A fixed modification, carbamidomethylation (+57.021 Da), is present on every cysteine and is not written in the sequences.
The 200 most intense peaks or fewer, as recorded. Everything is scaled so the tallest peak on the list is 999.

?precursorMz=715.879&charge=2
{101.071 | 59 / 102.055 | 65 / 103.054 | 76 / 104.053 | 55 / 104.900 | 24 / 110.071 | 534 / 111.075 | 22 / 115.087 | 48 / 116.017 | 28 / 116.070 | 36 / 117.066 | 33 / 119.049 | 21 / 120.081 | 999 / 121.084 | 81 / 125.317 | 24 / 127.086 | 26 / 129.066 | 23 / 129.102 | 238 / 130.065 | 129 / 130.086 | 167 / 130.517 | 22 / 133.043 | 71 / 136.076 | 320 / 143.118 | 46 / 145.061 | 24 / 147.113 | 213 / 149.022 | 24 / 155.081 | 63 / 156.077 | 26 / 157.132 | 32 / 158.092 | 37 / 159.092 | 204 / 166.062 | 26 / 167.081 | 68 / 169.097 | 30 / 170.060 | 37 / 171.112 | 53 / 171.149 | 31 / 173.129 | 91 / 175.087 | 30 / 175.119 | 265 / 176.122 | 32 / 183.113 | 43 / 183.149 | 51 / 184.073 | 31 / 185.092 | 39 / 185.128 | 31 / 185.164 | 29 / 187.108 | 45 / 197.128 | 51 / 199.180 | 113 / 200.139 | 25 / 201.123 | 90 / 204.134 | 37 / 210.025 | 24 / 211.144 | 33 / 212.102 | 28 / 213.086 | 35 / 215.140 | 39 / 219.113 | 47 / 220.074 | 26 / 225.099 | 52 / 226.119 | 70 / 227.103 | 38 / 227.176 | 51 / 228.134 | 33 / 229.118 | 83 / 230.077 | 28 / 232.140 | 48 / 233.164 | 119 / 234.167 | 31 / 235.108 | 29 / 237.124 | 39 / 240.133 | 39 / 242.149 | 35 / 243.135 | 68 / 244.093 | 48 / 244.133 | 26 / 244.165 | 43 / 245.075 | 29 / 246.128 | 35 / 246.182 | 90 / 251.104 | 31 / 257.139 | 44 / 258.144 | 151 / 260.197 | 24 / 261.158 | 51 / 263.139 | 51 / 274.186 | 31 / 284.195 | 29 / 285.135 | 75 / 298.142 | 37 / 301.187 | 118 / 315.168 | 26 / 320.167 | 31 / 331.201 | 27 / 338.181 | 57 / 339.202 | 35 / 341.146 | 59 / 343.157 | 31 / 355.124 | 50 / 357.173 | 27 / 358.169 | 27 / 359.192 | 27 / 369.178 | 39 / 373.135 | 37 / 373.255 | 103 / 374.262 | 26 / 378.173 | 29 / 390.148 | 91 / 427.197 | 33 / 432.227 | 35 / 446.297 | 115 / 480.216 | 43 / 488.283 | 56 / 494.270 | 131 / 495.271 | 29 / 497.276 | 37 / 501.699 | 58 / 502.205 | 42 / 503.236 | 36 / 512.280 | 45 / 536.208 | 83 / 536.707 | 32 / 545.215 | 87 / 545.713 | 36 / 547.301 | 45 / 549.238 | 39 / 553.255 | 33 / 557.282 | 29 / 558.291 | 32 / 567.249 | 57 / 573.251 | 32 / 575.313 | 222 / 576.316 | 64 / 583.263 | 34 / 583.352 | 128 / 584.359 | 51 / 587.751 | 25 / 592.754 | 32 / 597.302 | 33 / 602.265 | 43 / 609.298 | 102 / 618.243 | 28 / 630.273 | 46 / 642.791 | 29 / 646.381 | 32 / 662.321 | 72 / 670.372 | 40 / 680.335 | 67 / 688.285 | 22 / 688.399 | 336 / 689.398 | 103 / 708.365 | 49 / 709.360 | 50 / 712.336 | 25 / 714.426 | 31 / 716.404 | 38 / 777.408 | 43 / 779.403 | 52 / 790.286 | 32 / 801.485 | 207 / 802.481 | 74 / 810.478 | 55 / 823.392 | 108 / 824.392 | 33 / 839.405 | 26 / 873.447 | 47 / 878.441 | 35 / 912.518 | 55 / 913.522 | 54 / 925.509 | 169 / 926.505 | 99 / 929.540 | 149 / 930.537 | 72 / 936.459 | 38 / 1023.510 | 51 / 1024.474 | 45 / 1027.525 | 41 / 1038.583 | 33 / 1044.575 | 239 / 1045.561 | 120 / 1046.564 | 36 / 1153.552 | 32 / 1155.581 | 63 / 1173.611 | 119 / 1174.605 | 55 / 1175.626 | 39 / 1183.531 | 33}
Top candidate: SGLEDQLLSDVVR
Estimated probability: 99%
PTMs: none
Chemical formula: C60H103N17O23
Monoisotopic mass: 1429.7413 Da
Observed mass: 1429.743 Da
Residues the ladder does not order: S1-G2
Annotation:
imm Q	101.071
imm E	102.055
a_2	117.066
b_2	145.061
y_1-NH3	158.092
y_1	175.119
y_1 iso1	176.122
b_3-H2O	240.133
b_3	258.144
y_2	274.186
int(EDQ-H2O)	355.124
b_4-H2O	369.178
int(EDQ)	373.135
y_3	373.255
y_3 iso1	374.262
y_4	488.283
y_5-NH3	558.291
y_5	575.313
y_5 iso1	576.316
b_6	630.273
y_6	688.399
y_6 iso1	689.398
y_7	801.485
y_8-NH3	912.518
y_8-NH3 iso1	913.522
y_8	929.540
y_8 iso1	930.537
y_9	1044.575
y_10	1173.611
y_10 iso1	1174.605

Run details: The sample was prepared from Ovis aries. Sample conditions: strain: hair sheep. Protease: trypsin. The mass spectrometer was Q Exactive Plus.